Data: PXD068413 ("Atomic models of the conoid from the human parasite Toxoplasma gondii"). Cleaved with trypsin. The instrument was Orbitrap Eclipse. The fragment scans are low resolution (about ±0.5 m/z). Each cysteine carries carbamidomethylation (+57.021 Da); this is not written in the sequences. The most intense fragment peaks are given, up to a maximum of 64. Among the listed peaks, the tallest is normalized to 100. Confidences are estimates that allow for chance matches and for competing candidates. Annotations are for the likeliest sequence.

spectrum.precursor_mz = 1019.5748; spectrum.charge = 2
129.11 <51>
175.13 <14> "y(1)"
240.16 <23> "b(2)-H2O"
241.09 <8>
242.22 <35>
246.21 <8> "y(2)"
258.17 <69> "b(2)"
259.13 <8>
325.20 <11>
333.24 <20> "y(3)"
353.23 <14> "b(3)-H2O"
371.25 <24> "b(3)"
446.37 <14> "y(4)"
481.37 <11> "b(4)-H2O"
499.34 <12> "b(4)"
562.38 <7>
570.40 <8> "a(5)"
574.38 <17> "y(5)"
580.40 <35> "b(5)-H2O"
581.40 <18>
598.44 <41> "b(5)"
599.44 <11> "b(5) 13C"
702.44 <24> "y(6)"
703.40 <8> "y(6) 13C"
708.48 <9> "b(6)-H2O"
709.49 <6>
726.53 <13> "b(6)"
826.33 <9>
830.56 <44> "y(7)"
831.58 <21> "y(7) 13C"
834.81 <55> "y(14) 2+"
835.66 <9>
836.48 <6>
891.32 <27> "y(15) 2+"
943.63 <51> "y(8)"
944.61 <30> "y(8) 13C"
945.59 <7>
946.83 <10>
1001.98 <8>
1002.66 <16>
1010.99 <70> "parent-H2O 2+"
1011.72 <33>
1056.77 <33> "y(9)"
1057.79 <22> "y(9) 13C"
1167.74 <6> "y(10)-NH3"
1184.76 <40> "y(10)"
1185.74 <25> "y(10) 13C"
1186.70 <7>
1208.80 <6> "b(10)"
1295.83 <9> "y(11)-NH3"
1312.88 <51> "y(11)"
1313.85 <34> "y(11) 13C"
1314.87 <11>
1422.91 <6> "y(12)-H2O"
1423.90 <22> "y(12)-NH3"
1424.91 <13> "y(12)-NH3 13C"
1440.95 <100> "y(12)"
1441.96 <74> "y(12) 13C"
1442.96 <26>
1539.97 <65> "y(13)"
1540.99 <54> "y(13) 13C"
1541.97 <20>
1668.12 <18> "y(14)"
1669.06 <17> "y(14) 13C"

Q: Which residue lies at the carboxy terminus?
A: Arginine [R].

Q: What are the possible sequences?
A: EQIKVQQQIIQQQLSAR 0.99

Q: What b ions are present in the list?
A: b2, b3, b4, b5, b6 and b10.